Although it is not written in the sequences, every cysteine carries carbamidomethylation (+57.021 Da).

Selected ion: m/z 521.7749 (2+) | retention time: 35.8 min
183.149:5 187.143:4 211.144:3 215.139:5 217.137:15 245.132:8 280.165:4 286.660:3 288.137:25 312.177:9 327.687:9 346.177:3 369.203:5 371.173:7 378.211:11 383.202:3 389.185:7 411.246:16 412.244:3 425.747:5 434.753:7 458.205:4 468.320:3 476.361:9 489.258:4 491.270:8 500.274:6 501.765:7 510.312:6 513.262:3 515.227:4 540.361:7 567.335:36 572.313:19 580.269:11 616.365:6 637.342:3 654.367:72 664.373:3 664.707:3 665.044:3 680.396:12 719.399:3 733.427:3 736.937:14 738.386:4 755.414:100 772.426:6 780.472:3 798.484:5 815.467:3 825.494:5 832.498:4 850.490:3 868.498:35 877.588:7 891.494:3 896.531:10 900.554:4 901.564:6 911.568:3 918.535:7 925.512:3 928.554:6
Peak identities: 312.177 y2; 411.246 y3; 510.312 y4; 567.335 y5; 654.367 y6; 327.687 y6^2+; 755.414 y7; 378.211 y7^2+; 868.498 y8; 434.753 y8^2+; 288.137 b2; 389.185 b3; 637.342 y6-NH3; 738.386 y7-NH3; 369.203 y7-H2O^2+; 850.490 y8-H2O; 425.747 y8-H2O^2+; 371.173 b3-H2O; 458.205 b4-H2O; 515.227 b5-H2O; 513.262 precursor-NH3^2+; 187.143 LT-CO internal; 215.139 LT internal
Possible identities:
1. [Carbamyl]-MLTSGVVHR - almost certain
Mods: carbamylation on the N-terminus
Calculated monoisotopic mass: 1041.5389 Da
Precursor error: -3.5 ppm
Matched intensity: 61%
Bond coverage: 7 of 8
Residues the ladder does not order: H8-R9

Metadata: The sample originates from Homo sapiens. The digest was prepared with trypsin. Fragmentation mode: HCD.